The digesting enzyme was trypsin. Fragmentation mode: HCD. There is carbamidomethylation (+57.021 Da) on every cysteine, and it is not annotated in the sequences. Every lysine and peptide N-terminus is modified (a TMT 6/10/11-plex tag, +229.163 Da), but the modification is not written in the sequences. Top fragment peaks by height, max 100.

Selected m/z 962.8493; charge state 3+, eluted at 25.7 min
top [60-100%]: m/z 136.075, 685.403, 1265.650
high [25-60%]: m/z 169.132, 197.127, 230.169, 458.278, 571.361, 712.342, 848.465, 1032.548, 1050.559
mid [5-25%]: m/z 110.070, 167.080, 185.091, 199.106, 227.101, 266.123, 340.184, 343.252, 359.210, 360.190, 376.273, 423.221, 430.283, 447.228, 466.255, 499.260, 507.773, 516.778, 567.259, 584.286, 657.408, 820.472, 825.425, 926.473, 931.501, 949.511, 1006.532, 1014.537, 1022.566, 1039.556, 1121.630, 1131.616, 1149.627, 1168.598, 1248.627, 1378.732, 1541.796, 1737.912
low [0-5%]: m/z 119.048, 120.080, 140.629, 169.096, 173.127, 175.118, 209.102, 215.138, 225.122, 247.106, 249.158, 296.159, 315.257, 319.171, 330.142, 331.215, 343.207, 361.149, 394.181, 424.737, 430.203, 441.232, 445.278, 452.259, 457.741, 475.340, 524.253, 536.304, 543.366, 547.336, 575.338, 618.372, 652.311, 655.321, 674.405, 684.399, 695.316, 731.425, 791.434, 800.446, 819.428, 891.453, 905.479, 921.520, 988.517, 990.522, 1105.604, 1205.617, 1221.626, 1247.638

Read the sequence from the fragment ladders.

With a charge of 3+, the precursor at m/z 962.8493 amounts to 2885.526 Da as a neutral molecule.

y ions read from the C-terminal end; the starting point is water plus a proton (19.018):
y1 175.118: +156.100 = R
y3 319.171: +144.053 = a gap (could be G + S, in either order)
y4 447.228: +128.057 = Q
y5 584.286: +137.058 = H
y6 655.321: +71.035 = A
y7 712.342: +57.021 = G
y8 825.425: +113.083 = L/I
y9 926.473: +101.048 = T
y10 1039.556: +113.083 = L/I
y11 1168.598: +129.042 = E
y12 1265.650: +97.052 = P
y13 1378.732: +113.082 = L/I
y14 1541.796: +163.064 = Y
y16 1737.912: +196.116 = a gap (could be P + V, in either order)
Whole peptide (MH+) minus the last y ion: 1148.62 = a stretch of undetermined residues

b-ion ladder, read starting at the N-terminus, from a single proton (1.007):
b1 359.210: +358.203 = E with the terminal +229.16
b2 458.278: +99.068 = V
b3 571.361: +113.083 = L/I
b4 685.403: +114.042 = N
b5 848.465: +163.062 = Y
b6 949.511: +101.046 = T
b7 1050.559: +101.048 = T
b8 1149.627: +99.068 = V

Together the steps give EVLNYTTV{196.116}YLPELTLGAHQ{144.053}R, with each open stretch written as its mass. L is written for L/I.

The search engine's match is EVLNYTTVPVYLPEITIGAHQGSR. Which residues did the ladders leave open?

- PV: calculated 196.121, observed 196.116
- GS: calculated 144.053, observed 144.053
Calculated mass 2885.549 Da; observed 2885.526 Da.

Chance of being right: 0.99
Identified fragments: [(110.070, "imm(H)"), (136.075, "imm(Y)"), (169.132, "internal VP-CO"), (175.118, "y(1)"), (197.127, "internal VP"), (199.106, "internal PE-CO"), (209.102, "internal AH"), (215.138, "internal IT"), (227.101, "internal PE"), (230.169, "tag ion"), (266.123, "internal HQ"), (319.171, "y(3)"), (331.215, "a(1)"), (340.184, "internal LPE"), (359.210, "b(1)"), (360.190, "internal PVY"), (394.181, "internal GAHQ"), (430.203, "y(4)-NH3"), (430.283, "a(2)"), (441.232, "internal PEIT"), (447.228, "y(4)"), (458.278, "b(2)"), (543.366, "a(3)"), (567.259, "y(5)-NH3"), (571.361, "b(3)"), (584.286, "y(5)"), (655.321, "y(6)"), (657.408, "a(4)"), (685.403, "b(4)"), (695.316, "y(7)-NH3"), (712.342, "y(7)"), (820.472, "a(5)"), (825.425, "y(8)"), (848.465, "b(5)"), (921.520, "a(6)"), (926.473, "y(9)"), (931.501, "b(6)-H2O"), (949.511, "b(6)"), (1022.566, "a(7)"), (1032.548, "b(7)-H2O"), (1039.556, "y(10)"), (1050.559, "b(7)"), (1121.630, "a(8)"), (1131.616, "b(8)-H2O"), (1149.627, "b(8)"), (1168.598, "y(11)"), (1247.638, "y(12)-H2O"), (1248.627, "y(12)-NH3"), (1265.650, "y(12)"), (1378.732, "y(13)"), (1541.796, "y(14)"), (1737.912, "y(16)")]